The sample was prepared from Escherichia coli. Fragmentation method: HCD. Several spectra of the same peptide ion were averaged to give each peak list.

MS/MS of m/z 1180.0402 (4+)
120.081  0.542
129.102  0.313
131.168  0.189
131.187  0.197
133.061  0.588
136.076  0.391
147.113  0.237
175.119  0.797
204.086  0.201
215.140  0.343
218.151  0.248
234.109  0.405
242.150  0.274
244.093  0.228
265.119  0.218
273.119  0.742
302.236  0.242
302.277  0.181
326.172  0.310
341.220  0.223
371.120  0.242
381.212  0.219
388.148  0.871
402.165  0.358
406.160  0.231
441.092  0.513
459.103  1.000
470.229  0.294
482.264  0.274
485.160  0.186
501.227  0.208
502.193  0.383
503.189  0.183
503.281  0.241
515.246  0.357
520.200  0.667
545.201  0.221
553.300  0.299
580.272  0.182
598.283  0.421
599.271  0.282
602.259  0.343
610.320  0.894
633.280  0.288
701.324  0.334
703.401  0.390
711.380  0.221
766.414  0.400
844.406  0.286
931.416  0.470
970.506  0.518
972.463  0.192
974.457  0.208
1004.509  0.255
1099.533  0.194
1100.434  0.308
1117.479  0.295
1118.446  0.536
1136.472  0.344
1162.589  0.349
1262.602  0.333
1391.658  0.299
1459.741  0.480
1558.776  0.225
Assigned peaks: 147.11 -> y(1) +K, 218.15 -> y(2) +A, 381.21 -> y(3) +Y, 482.26 -> y(4) +T, 553.30 -> y(5) +A, 610.32 -> y(6) +G, 766.41 -> y(8) +GV, 970.51 -> y(10) +GF, 1099.53 -> y(11) +E, 1262.60 -> y(12) +Y, 1391.66 -> y(13) +E, 129.10 -> y(1)-18, 120.08 -> imm(F), 136.08 -> imm(Y)
Candidates, best first:
1) GLNFAAQYQGKNDRTDVTEANGDGFGFSTTYEYEGFGVGATYAK, 90%
Monoisotopic mass: 4716.1317 Da | Backbone bonds with an ion: 11 of 43